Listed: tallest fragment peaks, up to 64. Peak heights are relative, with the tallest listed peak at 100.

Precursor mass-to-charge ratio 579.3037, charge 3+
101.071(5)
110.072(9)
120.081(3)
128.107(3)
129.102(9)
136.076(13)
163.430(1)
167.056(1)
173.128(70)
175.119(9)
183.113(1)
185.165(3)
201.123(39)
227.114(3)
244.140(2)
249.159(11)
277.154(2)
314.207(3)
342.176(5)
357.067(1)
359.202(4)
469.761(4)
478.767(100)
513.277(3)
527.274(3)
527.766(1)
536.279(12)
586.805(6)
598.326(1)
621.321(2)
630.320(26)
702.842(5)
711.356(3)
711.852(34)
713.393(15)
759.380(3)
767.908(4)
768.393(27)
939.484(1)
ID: TVIYSTN[Deamidated]SRPTGVPSR
Estimated confidence: high, 99%
Modifications: deamidation on N7
Measured neutral mass: 1734.889 Da
Peak labels: [(478.77, "y9^2"), (173.13, "a2"), (201.12, "b2"), (711.85, "y13^2"), (768.39, "y14^2"), (630.32, "y12^2"), (713.39, "y7"), (136.08, "Y immonium"), (536.28, "y10^2"), (249.16, "internal IY-CO"), (175.12, "y1"), (586.81, "y11^2"), (342.18, "y3-NH3"), (702.84, "y13-H2O^2"), (359.20, "y3"), (469.76, "y9-H2O^2"), (759.38, "y14-H2O^2"), (314.21, "b3"), (527.27, "y10-H2O^2"), (277.15, "internal IY"), (244.14, "y2-H2O"), (598.33, "y6-H2O"), (183.11, "b2-H2O"), (527.77, "y10-NH3^2")]

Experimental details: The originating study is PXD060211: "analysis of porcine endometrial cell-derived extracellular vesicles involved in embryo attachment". The sample analysed here came from Sus scrofa domesticus. Recorded for this sample: strain: primary endometrial cells; material: extracellular vesicles from cell culture medium; medium: DMEM without fetal bovine serum. Protease used: trypsin. Run on Q Exactive.